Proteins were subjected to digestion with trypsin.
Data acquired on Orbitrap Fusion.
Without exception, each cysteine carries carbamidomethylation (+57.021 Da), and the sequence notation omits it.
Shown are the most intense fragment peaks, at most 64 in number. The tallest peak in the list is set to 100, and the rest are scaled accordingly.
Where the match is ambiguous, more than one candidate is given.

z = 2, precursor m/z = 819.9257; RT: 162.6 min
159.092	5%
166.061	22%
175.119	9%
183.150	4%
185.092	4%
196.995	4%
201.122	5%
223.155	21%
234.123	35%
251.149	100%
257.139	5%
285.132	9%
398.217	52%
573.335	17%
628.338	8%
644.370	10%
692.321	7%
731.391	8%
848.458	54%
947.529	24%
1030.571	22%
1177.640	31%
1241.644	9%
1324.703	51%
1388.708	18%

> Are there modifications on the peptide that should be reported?
Yes. Modification list: oxidation on M5.

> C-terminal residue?
Residue: arginine (R).

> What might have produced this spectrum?
#1 LHFFM(ox)VGFAPLTSR [0.99]

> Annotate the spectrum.
| m/z | ion |
|---|---|
| 251.149 | b2 |
| 848.458 | y8 |
| 398.217 | b3 |
| 1324.703 | y12-64 |
| 1177.640 | y11-64 |
| 947.529 | y9 |
| 1030.571 | y10-64 |
| 223.155 | a2 |
| 1388.708 | y12 |
| 573.335 | y5 |
| 644.370 | y6 |
| 285.132 | HF internal |
| 175.119 | y1 |
| 1241.644 | y11 |
| 692.321 | b5 |
| 257.139 | HF-28 internal |

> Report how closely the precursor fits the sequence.
Against the calculated m/z of 819.9267, the error is -1.2 ppm.